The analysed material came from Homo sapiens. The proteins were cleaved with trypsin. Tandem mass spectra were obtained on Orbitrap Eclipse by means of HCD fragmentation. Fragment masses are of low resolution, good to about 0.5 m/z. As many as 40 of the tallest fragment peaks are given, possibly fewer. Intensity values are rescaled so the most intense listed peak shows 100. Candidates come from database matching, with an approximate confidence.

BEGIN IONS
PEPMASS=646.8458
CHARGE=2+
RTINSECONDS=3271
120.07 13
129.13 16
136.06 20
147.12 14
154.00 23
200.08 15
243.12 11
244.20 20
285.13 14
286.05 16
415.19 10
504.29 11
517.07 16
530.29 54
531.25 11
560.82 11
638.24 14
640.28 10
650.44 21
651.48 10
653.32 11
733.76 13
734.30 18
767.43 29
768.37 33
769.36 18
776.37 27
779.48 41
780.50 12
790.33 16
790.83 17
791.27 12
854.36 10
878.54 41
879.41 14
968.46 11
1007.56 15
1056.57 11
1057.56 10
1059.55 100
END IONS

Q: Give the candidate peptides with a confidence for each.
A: GDLEVELSFRK - 99%

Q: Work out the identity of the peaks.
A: 147.12 -> y1; 650.44 -> y5; 779.48 -> y6; 878.54 -> y7; 1007.56 -> y8; 504.29 -> y8^2+; 560.82 -> y9^2+; 286.05 -> b3; 415.19 -> b4; 129.13 -> y1-H2O; 285.13 -> y2-H2O; 120.07 -> imm. F; 651.48 -> y5 13C; 780.50 -> y6 13C; 879.41 -> y7 13C

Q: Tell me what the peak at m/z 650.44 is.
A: It is y5 at m/z 650.44: the last 5 residues (LSFRK), charge 1+.

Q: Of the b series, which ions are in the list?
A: b3 and b4.

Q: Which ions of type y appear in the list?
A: y1, y5, y6, y7, y8 and y9.

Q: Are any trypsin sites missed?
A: Yes, 1; the enzyme did not cut after R10.